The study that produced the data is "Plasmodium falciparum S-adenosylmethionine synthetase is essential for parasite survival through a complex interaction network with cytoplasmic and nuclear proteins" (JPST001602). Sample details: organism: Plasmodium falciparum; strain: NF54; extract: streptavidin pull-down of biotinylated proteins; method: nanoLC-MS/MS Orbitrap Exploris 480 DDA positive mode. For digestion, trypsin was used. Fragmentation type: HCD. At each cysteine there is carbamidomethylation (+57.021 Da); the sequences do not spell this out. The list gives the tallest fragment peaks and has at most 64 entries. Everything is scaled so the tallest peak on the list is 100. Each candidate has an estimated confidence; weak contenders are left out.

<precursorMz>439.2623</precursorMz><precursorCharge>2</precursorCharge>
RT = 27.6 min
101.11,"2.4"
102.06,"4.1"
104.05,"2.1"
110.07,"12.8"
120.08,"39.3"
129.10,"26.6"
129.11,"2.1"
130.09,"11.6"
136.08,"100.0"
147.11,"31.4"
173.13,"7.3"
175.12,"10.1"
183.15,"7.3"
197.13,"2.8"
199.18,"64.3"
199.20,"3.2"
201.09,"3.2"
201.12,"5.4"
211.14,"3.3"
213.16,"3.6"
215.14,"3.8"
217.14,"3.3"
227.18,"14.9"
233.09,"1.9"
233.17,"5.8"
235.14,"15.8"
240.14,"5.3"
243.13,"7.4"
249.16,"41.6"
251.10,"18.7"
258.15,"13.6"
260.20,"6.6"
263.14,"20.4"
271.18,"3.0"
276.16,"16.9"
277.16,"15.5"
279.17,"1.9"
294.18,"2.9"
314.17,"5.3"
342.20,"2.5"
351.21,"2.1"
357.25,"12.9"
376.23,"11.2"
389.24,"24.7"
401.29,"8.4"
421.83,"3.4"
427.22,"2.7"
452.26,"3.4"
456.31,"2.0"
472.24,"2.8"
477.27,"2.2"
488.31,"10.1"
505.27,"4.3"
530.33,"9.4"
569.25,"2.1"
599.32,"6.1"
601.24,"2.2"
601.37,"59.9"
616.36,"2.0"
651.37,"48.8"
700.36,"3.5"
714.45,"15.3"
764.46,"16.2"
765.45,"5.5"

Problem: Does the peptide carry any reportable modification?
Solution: No.

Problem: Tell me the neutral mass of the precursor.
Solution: The calculation (m/z − 1.00728) × 2 returns 876.510 Da.

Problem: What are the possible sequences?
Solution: YLAEIIR
Estimated confidence: high
Next best: none

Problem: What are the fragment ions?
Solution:
102.06,imm. E
129.11,imm. R
136.08,imm. Y
175.12,y_1
249.16,a_2
271.18,y_2-NH3
277.16,b_2
314.17,LAE internal
401.29,y_3
530.33,y_4
601.37,y_5
714.45,y_6

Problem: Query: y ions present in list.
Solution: y1, y3, y4, y5 and y6.